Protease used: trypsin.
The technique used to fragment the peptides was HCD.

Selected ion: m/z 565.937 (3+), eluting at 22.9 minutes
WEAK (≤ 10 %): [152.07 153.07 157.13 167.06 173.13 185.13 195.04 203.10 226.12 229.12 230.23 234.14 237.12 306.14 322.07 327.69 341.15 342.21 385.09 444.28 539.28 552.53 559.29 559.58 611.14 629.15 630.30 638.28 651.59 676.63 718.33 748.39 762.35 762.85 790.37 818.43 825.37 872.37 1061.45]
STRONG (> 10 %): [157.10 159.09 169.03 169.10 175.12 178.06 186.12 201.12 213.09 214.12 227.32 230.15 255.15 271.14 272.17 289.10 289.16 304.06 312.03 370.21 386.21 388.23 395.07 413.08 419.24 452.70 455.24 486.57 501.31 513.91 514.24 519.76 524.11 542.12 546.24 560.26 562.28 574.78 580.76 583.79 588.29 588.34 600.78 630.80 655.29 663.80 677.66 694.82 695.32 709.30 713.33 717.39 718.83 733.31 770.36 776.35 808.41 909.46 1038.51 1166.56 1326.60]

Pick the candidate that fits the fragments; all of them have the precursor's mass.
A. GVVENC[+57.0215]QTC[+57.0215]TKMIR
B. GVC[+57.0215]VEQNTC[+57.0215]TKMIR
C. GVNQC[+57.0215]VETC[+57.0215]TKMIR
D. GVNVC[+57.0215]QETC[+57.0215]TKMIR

Candidate D. The matched b and y ions number 7 for A, 7 for B, 11 for C and 16 for D.

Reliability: secure
Peak labels:
175.12	y1+ +R
419.24	y3+ +MI
808.41	y6+ +C[+57.0215]TK
909.46	y7+ +T
455.24	y7++
1038.51	y8+ +E
519.76	y8++
1166.56	y9+ +Q
583.79	y9++
1326.60	y10+ +C[+57.0215]
663.80	y10++
713.33	y11++ +V
770.36	y12++ +N
513.91	y12+++
157.10	b2+ +GV
271.14	b3+ +N
370.21	b4+ +V
574.78	y9-H2O++
655.29	y10-NH3++
342.21	a4+
560.26	prec-NH3+++
514.24	y12+++ M+1